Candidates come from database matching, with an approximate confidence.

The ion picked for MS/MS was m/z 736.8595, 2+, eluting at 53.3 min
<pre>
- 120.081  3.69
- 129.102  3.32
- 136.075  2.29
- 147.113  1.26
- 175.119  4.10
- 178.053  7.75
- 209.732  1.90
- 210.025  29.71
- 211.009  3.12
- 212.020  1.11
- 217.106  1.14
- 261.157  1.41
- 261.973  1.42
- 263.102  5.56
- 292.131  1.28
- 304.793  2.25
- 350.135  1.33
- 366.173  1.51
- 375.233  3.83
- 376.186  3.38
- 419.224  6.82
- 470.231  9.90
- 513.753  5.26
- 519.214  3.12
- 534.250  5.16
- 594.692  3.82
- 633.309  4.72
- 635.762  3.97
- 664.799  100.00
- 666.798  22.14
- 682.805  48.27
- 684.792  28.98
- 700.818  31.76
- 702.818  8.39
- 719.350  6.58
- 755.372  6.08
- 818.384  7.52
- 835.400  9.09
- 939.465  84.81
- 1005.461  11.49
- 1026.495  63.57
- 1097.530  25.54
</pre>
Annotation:
175.119,y1
375.233,y3
755.372,y6
939.465,y8
470.231,y8²⁺
1026.495,y9
513.753,y9²⁺
1097.530,y10
263.102,b2
376.186,b3
534.250,b5
120.081,immonium F
ID: FDIASPSHQDSLR
Est. probability: 99%
Elemental formula: C63H97N19O22
Monoisotopic mass: 1471.7056 Da
Matched intensity: 38%
Cleavages seen: 7 of 12
Organism: Chlamydomonas reinhardtii

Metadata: The sample analysed here came from Chlamydomonas reinhardtii. Conditions of this sample: material: isolated lipid droplets; treatment: nitrogen starvation; genotype: abhd1-1 knockout. Digestion protease: trypsin. What were the spectra measured on? Q Exactive HF.